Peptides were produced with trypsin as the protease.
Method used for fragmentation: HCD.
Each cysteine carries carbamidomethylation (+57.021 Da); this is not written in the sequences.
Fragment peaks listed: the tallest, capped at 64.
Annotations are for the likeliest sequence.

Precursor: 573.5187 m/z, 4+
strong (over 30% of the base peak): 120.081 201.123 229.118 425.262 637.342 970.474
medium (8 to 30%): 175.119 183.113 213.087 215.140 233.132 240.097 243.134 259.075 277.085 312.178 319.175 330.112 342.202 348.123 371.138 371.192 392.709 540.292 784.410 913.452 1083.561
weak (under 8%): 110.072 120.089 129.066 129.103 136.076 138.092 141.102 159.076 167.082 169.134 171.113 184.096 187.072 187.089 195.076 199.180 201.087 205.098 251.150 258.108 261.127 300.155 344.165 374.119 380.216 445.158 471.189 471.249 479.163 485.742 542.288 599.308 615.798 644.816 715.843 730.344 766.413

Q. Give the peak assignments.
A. 175.119: y1 +R, 312.178: y2 +H, 425.262: y3 +L, 540.292: y4 +D, 637.342: y5 +P, 319.175: y5 2+, 784.410: y6 +F, 392.709: y6 2+, 913.452: y7 +E, 970.474: y8 +G, 485.742: y8 2+, 1083.561: y9 +I, 542.288: y9 2+, 615.798: y10 2+ +M[+15.9949], 715.843: y12 2+ +AE, 229.118: b2 +DL, 342.202: b3 +L, 471.249: b4 +E, 599.308: b5 +Q, 730.344: b6 +M, 201.123: a2, 159.076: GE-CO internal, 171.113: IG internal, 187.072: GE internal, 201.087: AE internal, 213.087: PD internal, 215.140: LE-CO internal, 233.132: M[+15.9949]I-CO internal, 240.097: EQ-H2O internal, 243.134: LE internal, 251.150: LH internal, 258.108: EQ internal, 259.075: EM[+15.9949]-H2O internal, 261.127: M[+15.9949]I internal, 277.085: EM[+15.9949] internal, 300.155: IGE internal, 330.112: AEM[+15.9949]-H2O internal, 348.123: AEM[+15.9949] internal, 371.192: LEQ internal, 479.163: MAEM[+15.9949] internal, 110.072: immonium H, 120.081: immonium F

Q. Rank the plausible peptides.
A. DLLEQMMAEM[+15.9949]IGEFPDLHR [95%]

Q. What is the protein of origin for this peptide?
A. TraB domain-containing protein (TRABD, Q9H4I3), residues 235 to 253.

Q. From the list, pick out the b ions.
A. b2, b3, b4, b5 and b6.

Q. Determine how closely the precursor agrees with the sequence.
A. The deviation from the calculated m/z of 573.5181 is +1.1 ppm.